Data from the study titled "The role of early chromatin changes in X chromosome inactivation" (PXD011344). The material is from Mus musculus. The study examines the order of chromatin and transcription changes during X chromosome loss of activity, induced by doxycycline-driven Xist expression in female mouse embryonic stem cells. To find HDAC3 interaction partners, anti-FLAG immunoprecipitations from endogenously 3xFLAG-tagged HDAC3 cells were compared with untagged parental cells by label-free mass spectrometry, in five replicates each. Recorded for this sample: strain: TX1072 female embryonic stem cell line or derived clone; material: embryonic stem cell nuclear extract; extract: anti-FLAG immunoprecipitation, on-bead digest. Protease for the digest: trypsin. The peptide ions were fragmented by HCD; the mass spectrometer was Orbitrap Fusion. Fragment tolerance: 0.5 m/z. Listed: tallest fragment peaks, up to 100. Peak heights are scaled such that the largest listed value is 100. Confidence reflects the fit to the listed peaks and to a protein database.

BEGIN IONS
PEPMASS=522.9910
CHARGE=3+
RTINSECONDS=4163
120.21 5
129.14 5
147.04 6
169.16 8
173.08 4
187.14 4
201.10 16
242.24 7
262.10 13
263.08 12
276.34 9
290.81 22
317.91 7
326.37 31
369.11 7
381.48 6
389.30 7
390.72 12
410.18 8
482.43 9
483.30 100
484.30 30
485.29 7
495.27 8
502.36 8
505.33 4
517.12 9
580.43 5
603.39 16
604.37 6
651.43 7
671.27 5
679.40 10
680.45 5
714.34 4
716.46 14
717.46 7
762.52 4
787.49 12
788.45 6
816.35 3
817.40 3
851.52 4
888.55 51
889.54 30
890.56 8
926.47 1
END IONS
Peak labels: 147.04 = y1+ | 276.34 = y2+ | 389.30 = y3+ | 502.36 = y4+ | 603.39 = y5+ | 716.46 = y6+ | 787.49 = y7+ | 888.55 = y8+ | 483.30 = b4+ | 580.43 = b5+ | 290.81 = b5++ | 679.40 = b6+ | 390.72 = b7++ | 851.52 = b8+ | 129.14 = y1-H2O+ | 762.52 = b7-H2O+ | 651.43 = a6+ | 517.12 = precursor-H2O+++ | 604.37 = y5+ 13C | 680.45 = b6+ 13C | 717.46 = y6+ 13C | 788.45 = y7+ 13C | 889.54 = y8+ 13C
Match: LRVNPVTALTLLEK (firm, 99%)
Modifications: none
Chemical formula: C71H127N19O20
Calculated mass: 1565.9505 Da
Error: +0.4 ppm
Intensity explained: 63%
Bonds covered: 10 of 13
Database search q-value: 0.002
Order not shown by the fragments: L1-N4